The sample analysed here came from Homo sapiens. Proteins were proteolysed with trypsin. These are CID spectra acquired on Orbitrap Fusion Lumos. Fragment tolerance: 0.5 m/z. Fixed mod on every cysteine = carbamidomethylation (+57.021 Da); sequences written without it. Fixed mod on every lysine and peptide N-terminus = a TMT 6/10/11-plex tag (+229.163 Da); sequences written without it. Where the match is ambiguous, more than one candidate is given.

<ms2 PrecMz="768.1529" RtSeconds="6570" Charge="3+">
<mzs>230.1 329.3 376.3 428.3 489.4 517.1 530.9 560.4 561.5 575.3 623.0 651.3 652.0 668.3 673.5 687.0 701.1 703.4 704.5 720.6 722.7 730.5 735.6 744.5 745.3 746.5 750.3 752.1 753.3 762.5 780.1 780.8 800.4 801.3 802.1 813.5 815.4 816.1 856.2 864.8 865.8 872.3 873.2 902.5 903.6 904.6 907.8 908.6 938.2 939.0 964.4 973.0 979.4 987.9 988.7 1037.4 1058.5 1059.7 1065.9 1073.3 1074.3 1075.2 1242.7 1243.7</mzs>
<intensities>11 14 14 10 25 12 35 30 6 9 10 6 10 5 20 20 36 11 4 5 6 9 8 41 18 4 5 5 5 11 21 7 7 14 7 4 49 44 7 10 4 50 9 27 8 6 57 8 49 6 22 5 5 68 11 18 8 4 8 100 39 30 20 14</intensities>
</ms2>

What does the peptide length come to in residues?
Peptide length = 16 residues.

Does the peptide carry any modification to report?
No, there is none to report.

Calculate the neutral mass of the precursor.
2301.437 Da, the result of (m/z minus 1.00728) times 3.

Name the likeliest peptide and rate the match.
* VVFQKPSGVSAALALK: 99%

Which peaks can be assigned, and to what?
329.3  b1
376.3  y1
428.3  b2
489.4  y2
530.9  b5^2+
560.4  y3
561.5  y3 isotope
575.3  b3
623.0  b7^2+
651.3  b8^2+
673.5  y4
701.1  b9^2+
703.4  b4
704.5  b4 isotope
735.6  b10-H2O^2+
744.5  y5
745.3  y5 isotope
762.5  precursor-H2O^3+
780.1  b11^2+
800.4  y12^2+
815.4  b12^2+ or y6
864.8  y13^2+
872.3  b13^2+
902.5  y7
903.6  y7 isotope
907.8  b14^2+
938.2  y14^2+
964.4  b15^2+
987.9  y15^2+
1242.7  y11
1243.7  y11 isotope